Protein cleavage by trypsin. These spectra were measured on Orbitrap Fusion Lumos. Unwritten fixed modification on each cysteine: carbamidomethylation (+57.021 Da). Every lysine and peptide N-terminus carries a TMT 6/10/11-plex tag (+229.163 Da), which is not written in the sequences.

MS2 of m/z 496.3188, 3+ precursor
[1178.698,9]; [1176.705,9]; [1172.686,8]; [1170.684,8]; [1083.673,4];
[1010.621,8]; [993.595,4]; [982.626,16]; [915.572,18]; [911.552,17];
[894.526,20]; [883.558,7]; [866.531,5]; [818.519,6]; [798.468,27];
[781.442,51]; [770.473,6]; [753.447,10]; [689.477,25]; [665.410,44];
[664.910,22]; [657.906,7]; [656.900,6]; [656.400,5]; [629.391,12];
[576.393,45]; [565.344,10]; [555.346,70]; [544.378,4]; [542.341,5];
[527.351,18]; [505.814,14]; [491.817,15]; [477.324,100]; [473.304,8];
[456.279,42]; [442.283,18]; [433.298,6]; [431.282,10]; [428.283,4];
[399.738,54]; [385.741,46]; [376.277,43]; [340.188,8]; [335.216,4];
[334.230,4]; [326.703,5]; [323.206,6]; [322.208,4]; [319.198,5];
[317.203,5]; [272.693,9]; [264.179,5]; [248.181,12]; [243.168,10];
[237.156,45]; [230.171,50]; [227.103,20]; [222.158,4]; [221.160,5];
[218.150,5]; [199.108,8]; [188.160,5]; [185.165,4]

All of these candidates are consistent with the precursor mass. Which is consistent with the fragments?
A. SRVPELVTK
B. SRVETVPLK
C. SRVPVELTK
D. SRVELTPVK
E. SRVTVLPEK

A, sequence SRVPELVTK. Matched fragment ions of the b and y series: 16 for A, 5 for B, 10 for C, 5 for D and 7 for E.

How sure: 99%
Fragment annotation:
y1: 376.277
y2: 477.324
y3: 576.393
y4: 689.477
y5: 818.519
y6: 915.572
b1: 317.203
b2: 473.304
b2^2: 237.156
b4^2: 335.216
b5: 798.468
b5^2: 399.738
b6: 911.552
b6^2: 456.279
b7: 1010.621
b7^2: 505.814
b3-NH3: 555.346
b4-NH3^2: 326.703
b5-NH3: 781.442
b6-NH3: 894.526
b7-NH3: 993.595
a3: 544.378
a5: 770.473
a6: 883.558
a7: 982.626
int PE-CO: 199.108
int PE: 227.103
int PEL: 340.188
cleaved tag: 230.171